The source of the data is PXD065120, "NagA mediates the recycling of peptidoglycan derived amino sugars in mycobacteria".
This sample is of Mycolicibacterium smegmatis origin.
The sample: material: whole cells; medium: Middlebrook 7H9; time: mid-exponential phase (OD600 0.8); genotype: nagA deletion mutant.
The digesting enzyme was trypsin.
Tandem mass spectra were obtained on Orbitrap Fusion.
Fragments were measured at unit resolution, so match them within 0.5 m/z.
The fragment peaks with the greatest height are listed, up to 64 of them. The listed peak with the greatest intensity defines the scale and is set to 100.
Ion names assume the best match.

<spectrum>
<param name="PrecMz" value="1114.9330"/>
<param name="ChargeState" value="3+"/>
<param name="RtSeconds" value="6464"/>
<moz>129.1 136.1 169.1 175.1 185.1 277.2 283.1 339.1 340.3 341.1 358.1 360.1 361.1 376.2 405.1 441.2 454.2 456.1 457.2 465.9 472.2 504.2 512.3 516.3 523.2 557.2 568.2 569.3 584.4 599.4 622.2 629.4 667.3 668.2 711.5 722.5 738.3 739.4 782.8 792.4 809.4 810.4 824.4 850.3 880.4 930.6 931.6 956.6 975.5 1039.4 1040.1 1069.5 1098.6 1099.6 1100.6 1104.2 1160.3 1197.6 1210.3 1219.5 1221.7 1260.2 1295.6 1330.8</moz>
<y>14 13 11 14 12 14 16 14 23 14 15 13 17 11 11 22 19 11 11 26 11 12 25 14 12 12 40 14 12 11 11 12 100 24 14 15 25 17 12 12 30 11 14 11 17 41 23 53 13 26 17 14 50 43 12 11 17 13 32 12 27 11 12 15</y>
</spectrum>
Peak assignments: y1-H2O at 129.1; b4-NH3 at 339.1; b5-NH3 at 454.2; y9^2+ at 465.9; y5 at 516.3; b6-NH3 at 568.2; b6-NH3 iso1 at 569.3; y12^2+ at 599.4; y6 at 629.4; b7-NH3 at 667.3; b7-NH3 iso1 at 668.2; y14^2+ at 722.5; b8-NH3 at 738.3; b9-NH3 at 809.4; b9-NH3 iso1 at 810.4; y9 at 930.6; y9 iso1 at 931.6; y21^2+ or y32^3+ at 1039.4; y11 at 1098.6; y11 iso1 at 1099.6; y23^2+ at 1160.3; y12 at 1197.6
First choice: QVGADNVAAVVIEPVHGEGGFVVPAPGFLGALQK
Estimated probability: 60%
Next best: -